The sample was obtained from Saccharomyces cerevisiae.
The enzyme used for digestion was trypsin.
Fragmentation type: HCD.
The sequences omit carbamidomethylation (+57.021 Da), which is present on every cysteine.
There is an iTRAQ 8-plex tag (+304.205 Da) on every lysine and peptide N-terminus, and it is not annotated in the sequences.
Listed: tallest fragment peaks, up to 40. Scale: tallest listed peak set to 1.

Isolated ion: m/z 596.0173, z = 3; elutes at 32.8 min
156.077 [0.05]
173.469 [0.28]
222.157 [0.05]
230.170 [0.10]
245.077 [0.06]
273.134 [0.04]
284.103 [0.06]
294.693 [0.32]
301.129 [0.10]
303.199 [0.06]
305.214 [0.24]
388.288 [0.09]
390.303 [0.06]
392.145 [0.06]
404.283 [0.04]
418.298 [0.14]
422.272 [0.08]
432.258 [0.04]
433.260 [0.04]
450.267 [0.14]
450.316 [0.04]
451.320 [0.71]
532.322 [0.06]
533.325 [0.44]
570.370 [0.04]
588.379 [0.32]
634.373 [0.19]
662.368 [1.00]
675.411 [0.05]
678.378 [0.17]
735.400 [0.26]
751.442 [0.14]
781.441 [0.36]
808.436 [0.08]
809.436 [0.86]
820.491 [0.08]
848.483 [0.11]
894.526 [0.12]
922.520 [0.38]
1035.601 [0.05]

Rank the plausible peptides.
1) LDEFLIYHK, 0.99

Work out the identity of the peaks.
451.320 = y1 | 588.379 = y2 | 294.693 = y2²⁺ | 751.442 = y3 | 418.298 = b1 | 533.325 = b2 | 662.368 = b3 | 809.436 = b4 | 922.520 = b5 | 1035.601 = b6 | 570.370 = y2-H2O | 390.303 = a1 | 634.373 = a3 | 781.441 = a4 | 894.526 = a5 | 245.077 = DE internal | 273.134 = YH-CO internal | 301.129 = YH internal | 392.145 = DEF internal | 305.214 = intact tag

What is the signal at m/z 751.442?
mz=751.442; ion=y3; description=the last 3 residues (YHK), charge 1+

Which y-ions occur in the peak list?
y1, y2 and y3.